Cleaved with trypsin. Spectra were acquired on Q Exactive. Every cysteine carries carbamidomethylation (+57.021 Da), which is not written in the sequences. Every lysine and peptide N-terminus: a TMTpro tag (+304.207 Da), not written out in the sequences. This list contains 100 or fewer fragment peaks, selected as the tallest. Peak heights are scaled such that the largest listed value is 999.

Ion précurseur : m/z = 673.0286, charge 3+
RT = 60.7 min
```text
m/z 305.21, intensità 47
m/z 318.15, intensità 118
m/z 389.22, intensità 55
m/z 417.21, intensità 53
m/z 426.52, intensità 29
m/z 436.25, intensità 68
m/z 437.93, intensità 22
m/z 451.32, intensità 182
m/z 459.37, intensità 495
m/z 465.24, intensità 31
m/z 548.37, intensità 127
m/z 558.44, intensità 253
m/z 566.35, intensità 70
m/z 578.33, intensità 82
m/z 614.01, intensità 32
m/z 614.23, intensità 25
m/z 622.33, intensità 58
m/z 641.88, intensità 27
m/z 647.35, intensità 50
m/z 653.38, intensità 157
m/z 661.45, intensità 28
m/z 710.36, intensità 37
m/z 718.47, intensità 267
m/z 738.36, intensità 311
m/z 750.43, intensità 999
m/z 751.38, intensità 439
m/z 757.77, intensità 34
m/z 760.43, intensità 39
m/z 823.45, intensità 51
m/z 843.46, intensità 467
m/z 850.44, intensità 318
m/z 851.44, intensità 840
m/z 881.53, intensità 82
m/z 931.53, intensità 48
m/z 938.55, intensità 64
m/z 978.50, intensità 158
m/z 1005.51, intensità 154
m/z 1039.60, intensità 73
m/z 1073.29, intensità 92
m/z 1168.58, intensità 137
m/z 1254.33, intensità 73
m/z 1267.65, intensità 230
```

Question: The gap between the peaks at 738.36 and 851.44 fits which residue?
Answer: Here the gap is 113.08, a match for leucine or isoleucine (L/I) with its residue mass of 113.08.

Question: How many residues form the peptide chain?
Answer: 12 amino acid residues.

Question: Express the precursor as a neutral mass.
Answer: Neutral mass: 2016.064 Da; formula: (m/z − 1.00728) × 3.

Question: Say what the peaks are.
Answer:
* 451.32 = y1 +K
* 566.35 = y2 +D
* 653.38 = y3 +S
* 750.43 = y4 +P
* 465.24 = b1 +C
* 578.33 = b2 +L
* 738.36 = b3 +C
* 851.44 = b4 +L
* 1005.51 = b6 +PG
* 1168.58 = b7 +Y
* 1267.65 = b8 +V
* 710.36 = a3
* 823.45 = a4
* 318.15 = int. PGY
* 417.21 = int. PGYV
* 305.21 = whole tag

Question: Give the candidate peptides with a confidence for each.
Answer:
1) CLCLPGYVPSDK (0.99)

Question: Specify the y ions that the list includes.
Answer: y1, y2, y3 and y4.